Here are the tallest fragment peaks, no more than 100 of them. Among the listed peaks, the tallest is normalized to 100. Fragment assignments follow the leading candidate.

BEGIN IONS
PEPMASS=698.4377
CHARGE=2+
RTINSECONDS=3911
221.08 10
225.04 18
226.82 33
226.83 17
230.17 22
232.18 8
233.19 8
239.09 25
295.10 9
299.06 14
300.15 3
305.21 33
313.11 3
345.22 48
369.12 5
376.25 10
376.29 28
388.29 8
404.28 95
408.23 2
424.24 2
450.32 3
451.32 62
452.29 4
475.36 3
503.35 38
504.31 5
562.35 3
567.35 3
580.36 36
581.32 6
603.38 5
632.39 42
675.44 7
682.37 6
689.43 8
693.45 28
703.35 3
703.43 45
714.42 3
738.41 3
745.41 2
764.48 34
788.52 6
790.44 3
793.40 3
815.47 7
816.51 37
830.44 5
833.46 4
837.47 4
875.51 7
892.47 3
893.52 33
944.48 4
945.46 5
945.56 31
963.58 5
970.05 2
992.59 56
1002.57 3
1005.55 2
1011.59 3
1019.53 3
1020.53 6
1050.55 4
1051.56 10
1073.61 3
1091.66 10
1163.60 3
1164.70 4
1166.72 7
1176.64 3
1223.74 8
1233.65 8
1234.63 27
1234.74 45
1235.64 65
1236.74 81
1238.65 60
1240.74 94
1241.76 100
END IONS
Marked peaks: 451.32: y1; 580.36: y2; 693.45: y3; 764.48: y4; 893.52: y5; 992.59: y6; 404.28: b1; 503.35: b2; 632.39: b3; 703.43: b4; 816.51: b5; 945.56: b6; 562.35: y2-18; 675.44: y3-18; 875.51: y5-18; 376.29: a1; 475.36: a2; 788.52: a5; 689.43: precursor-18(2+); 300.15: int VEA; 305.21: cleaved tag
ID: (+304.21)-VVEALEK(+304.21) 99%
Molecular formula: C51[13C]14H112N10[15N]4O18
Theoretical neutral mass: 1394.8630 Da
Precursor error: -1.5 ppm
Cleavages seen: 6 of 6

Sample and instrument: Proteins were digested with trypsin. Measurements were performed with Orbitrap Fusion Lumos as the instrument.